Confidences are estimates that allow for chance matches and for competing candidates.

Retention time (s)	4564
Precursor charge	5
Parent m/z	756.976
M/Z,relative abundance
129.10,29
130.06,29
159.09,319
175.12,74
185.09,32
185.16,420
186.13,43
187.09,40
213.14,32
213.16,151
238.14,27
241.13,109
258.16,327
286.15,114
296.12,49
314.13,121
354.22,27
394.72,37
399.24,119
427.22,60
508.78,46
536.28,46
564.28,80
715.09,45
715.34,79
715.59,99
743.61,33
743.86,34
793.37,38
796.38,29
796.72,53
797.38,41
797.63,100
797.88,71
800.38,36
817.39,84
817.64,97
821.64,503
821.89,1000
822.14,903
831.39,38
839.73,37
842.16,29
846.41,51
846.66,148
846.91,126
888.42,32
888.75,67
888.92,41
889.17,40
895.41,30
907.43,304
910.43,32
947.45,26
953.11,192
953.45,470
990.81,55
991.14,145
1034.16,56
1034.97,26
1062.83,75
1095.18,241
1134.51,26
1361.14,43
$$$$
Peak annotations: 175.12 is y1; 238.14 is y4²⁺; 394.72 is y7²⁺; 508.78 is y9²⁺; 895.41 is y16²⁺; 796.38 is y22³⁺; 888.42 is y24³⁺; 907.43 is y25³⁺; 953.11 is y26³⁺; 990.81 is y27³⁺; 1062.83 is y29³⁺; 1095.18 is y30³⁺; 213.16 is b2; 399.24 is b3; 793.37 is y14-H2O²⁺; 821.89 is y15-H2O²⁺; 185.16 is a2; 185.09 is int(PS); 258.16 is int(VW-CO); 286.15 is int(VW); 296.12 is int(PSE-H2O); 314.13 is int(PSE); 427.22 is int(PSEL); 564.28 is int(PSELH); 159.09 is imm. W; 796.72 is y22³⁺ 13C; 888.75 is y24³⁺ 13C; 953.45 is y26³⁺ 13C; 991.14 is y27³⁺ 13C
Likeliest peptide: LVWVPSELHGFEAAALRDEGEEEAEVELAESGRR
How sure: 90%
Not ruled out: none
Modifications: none
Elemental formula: C164H254N46O57
Cleavages seen: 14 of 33
Source protein: Myosin-14 (MYH14, Q7Z406)
Residues: 55-88
Species: Homo sapiens
Order not fixed by the main ion series: L1-V2, S6-E7, F11-E12, A13-D18, E19-E25, V26-E27, L28-E30, S31-R33

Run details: Source species: Homo sapiens. Recorded for this sample: clinical group: histologically normal; time: fetal; material: gut; extract: basic reversed-phase peptide fractionation; method: basic reversed-phase fractionation, LTQ Orbitrap Elite; fraction: 17. The protein sample was treated with trypsin for digestion. For these spectra the fragmentation method was HCD.